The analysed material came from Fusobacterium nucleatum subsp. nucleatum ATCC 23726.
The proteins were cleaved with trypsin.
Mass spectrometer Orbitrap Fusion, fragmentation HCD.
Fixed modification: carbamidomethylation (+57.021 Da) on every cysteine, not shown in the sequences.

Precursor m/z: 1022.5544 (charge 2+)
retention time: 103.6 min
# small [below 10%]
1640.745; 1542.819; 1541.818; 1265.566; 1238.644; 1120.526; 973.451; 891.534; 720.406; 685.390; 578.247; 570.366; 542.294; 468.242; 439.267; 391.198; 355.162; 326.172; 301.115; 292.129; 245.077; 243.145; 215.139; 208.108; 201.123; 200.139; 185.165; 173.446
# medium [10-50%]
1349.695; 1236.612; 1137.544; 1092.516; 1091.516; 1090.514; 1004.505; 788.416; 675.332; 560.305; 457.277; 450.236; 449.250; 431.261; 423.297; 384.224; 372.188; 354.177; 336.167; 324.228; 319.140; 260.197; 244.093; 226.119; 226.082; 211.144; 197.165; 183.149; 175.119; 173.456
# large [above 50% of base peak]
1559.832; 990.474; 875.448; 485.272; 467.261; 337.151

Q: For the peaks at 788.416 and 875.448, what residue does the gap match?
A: The spacing comes out at 87.032. That corresponds to serine (S), residue mass 87.032.

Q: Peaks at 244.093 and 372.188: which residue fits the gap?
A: The residue matching the gap of 128.095 is lysine (K), residue mass 128.095.

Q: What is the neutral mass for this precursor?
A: Mass (neutral) 2043.094 Da, computed as (m/z − 1.00728) × 2.

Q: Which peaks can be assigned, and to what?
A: 260.197 is y2 +LK, 431.261 is y4 +GN, 560.305 is y5 +E, 675.332 is y6 +D, 788.416 is y7 +L, 875.448 is y8 +S, 990.474 is y9 +N(deam), 1137.544 is y10 +F, 1236.612 is y11 +V, 1349.695 is y12 +I, 1559.832 is y14 +PI, 244.093 is b2 +EN, 372.188 is b3 +K, 485.272 is b4 +L, 685.390 is b12^2, 542.294 is y5-H2O, 973.451 is y9-NH3, 1120.526 is y10-NH3, 1541.818 is y14-H2O, 1542.819 is y14-NH3, 226.082 is b2-H2O, 354.177 is b3-H2O, 355.162 is b3-NH3, 467.261 is b4-H2O, 468.242 is b4-NH3, 457.277 is a4, 183.149 is LP-CO internal, 201.123 is SL internal, 211.144 is LP internal, 243.145 is NK internal, 245.077 is DE internal, 301.115 is EGN internal, 324.228 is LPI internal, 423.297 is PIIV internal, 570.366 is PIIVF internal

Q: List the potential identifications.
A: ENKLPIIVFN(deam)SLDEGNLK
Confidence: very high

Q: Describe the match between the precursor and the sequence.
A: Theoretical m/z 1022.5517; mass error +2.7 ppm.

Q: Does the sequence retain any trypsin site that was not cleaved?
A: The peptide has 1, after K3.

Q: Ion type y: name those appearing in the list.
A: y2, y4, y5, y6, y7, y8, y9, y10, y11, y12 and y14.

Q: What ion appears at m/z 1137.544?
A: m/z 1137.544 is due to y10, that is, the last 10 residues (FNSLDEGNLK), charge 1+.